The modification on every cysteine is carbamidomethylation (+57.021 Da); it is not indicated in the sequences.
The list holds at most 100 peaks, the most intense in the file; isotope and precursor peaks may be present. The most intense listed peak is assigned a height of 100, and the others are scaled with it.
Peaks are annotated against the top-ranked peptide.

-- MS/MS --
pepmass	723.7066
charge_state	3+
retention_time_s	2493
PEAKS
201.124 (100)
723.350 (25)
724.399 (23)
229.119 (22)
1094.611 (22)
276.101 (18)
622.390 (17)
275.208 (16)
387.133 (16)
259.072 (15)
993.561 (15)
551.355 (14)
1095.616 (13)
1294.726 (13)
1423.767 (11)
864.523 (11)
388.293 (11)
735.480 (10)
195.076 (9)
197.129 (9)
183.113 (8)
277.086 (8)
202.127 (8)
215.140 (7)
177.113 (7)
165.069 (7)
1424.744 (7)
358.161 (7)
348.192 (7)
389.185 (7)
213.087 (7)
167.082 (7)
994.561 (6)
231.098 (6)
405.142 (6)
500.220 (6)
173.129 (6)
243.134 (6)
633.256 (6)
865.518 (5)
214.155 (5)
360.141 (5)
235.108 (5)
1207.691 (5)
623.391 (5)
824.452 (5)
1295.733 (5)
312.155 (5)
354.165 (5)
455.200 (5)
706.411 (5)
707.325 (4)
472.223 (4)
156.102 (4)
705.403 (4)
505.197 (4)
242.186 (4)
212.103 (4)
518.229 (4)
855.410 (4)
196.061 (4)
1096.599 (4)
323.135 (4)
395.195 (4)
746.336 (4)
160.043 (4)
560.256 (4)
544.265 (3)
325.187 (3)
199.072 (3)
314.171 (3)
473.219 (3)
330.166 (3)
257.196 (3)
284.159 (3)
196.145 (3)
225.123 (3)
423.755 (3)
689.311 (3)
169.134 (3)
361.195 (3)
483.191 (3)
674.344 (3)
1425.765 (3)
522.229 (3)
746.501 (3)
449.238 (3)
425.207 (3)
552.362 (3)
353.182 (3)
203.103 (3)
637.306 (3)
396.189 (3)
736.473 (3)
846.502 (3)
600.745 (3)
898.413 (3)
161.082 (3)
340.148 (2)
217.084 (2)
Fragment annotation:
m/z 275.21: y2
m/z 388.29: y3
m/z 551.36: y4
m/z 622.39: y5
m/z 735.48: y6
m/z 864.52: y7
m/z 993.56: y8
m/z 1094.61: y9
m/z 1207.69: y10
m/z 1294.73: y11
m/z 1423.77: y12
m/z 229.12: b2
m/z 358.16: b3
m/z 505.20: b4
m/z 633.26: b5
m/z 746.34: b6
m/z 257.20: y2-H2O
m/z 846.50: y7-H2O
m/z 423.76: y7-H2O++
m/z 824.45: y14-NH3++
m/z 340.15: b3-H2O
m/z 898.41: b8-CH4SO
m/z 201.12: a2
m/z 330.17: a3
m/z 197.13: LT-H2O internal
m/z 199.07: ES-H2O internal
m/z 203.10: TE-CO internal
m/z 213.09: TE-H2O internal
m/z 215.14: LT internal
m/z 217.08: ES internal
m/z 225.12: LE-H2O internal
m/z 231.10: TE internal
m/z 235.11: AY internal
m/z 242.19: LK internal
m/z 243.13: LE internal
m/z 259.07: EM[Oxidation]-H2O internal
m/z 276.10: M[Oxidation]Q internal
m/z 277.09: EM[Oxidation] internal
m/z 314.17: ELA internal
m/z 348.19: LAY internal
m/z 360.14: TEE internal
m/z 387.13: EM[Oxidation]Q-H2O internal
m/z 389.19: M[Oxidation]QI internal
m/z 405.14: EM[Oxidation]Q internal
m/z 518.23: LEM[Oxidation]Q internal
m/z 202.13: a2 iso1
m/z 552.36: y4 iso1
m/z 623.39: y5 iso1
m/z 994.56: y8 iso1
m/z 1095.62: y9 iso1
m/z 1295.73: y11 iso1
Hits:
* DLEM[Oxidation]QIESLTEELAYLKK (confident)
Modified residues: oxidation on M4
Elemental formula: C95H157N21O34S
Theoretical neutral mass: 2168.0923 Da
Error: +2.6 ppm
Cleavages seen: 15 of 17
Protein match: Keratin, type I cytoskeletal 10 (KRT10, P13645)
Protein's organism: Homo sapiens
Termini: one end was not made by the enzyme

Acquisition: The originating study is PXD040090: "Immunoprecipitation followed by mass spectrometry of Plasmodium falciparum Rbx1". Sample source (organism): Plasmodium falciparum 3D7. The sample: treatment: Myc-Trap immunoprecipitation; extract: anti-Myc immunoprecipitate eluate. Proteins were subjected to digestion with trypsin. Data were collected with HCD fragmentation on Q Exactive HF.